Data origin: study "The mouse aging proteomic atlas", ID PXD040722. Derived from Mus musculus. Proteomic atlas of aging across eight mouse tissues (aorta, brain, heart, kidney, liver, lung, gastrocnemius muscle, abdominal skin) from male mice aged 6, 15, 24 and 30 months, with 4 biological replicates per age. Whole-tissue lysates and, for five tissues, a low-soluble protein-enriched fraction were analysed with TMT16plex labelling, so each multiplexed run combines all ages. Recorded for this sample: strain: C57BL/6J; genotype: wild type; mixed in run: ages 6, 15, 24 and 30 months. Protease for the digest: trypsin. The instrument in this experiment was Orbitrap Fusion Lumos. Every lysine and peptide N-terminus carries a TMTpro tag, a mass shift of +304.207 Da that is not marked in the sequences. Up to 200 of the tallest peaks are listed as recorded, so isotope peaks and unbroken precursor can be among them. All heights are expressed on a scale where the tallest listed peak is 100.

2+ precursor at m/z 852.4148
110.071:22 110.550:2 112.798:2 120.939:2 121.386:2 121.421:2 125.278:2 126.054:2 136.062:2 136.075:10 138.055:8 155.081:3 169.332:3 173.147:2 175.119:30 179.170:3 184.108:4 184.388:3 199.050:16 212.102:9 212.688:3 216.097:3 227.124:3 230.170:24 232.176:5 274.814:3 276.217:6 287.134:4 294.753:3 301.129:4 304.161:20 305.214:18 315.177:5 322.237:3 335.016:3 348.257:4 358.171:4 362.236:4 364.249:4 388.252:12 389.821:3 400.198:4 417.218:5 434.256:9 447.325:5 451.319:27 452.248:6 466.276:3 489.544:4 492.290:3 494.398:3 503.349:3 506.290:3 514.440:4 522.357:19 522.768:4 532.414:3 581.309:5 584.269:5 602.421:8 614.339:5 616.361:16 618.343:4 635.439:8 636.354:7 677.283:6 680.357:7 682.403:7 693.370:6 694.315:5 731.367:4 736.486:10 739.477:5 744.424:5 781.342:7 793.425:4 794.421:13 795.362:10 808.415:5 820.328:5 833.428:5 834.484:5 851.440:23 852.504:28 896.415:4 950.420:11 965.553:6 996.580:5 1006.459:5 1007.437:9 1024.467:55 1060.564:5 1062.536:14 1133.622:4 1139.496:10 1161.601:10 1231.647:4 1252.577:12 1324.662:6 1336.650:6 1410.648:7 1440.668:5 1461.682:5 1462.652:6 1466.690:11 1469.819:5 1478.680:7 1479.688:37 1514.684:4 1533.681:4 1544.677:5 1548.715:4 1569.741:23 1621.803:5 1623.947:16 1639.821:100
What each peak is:
* 175.119 = y(1) +R
* 304.161 = y(2) +E
* 694.315 = y(5) +NFE
* 795.362 = y(6) +T
* 896.415 = y(7) +T
* 1024.467 = y(8) +Q
* 1139.496 = y(9) +D
* 1252.577 = y(10) +L
* 452.248 = b(1) +M(+15.99)
* 680.357 = b(3) +LD
* 808.415 = b(4) +Q
* 287.134 = y(2)-NH3
* 677.283 = y(5)-NH3
* 1006.459 = y(8)-H2O
* 1007.437 = y(8)-NH3
* 616.361 = b(3)-CH4SO
* 744.424 = b(4)-CH4SO
* 1060.564 = b(7)-CH4SO
* 305.214 = whole tag
Potential peptides:
  M(+15.99)LDQTTNFEER - 99%
Modified residues: oxidation on M1
Chemical formula: C65[13C]7H115N17[15N]2O26S
Error: -0.4 ppm
Bond coverage: 8 of 10
Protein match: Smoothelin (Smtn, Q921U8)
Organism: Mus musculus